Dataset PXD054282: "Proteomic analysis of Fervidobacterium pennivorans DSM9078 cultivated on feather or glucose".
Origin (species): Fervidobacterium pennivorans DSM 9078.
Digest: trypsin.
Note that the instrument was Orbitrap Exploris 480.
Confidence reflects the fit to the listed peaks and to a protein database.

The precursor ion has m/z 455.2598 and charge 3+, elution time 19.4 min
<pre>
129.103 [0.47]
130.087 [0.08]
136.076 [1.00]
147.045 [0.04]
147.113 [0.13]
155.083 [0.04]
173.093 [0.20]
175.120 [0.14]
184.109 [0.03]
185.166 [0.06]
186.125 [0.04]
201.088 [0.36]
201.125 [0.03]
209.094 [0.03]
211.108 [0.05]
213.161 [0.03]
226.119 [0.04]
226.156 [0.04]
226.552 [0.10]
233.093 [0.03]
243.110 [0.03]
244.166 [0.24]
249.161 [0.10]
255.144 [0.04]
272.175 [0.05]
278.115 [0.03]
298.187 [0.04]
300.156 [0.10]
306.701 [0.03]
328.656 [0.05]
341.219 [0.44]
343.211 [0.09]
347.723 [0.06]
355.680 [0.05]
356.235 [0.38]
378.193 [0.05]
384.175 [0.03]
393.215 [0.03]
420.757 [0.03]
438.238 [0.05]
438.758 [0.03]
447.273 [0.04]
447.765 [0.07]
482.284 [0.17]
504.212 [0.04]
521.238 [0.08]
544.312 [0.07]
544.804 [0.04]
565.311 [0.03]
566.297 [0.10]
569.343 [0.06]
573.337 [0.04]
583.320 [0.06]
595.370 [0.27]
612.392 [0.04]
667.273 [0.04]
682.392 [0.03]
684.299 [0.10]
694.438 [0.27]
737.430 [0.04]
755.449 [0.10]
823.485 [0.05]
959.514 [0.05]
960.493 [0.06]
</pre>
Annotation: 147.113 y1 | 959.514 y8 | 544.312 y9++ | 129.103 y1-H2O | 130.087 y1-NH3 | 249.161 a2 | 136.076 Y immonium
Potential peptides:
1. YLKELEQQGKK (50%)
2. another sequence or form (50%)
Observed mass: 1362.758 Da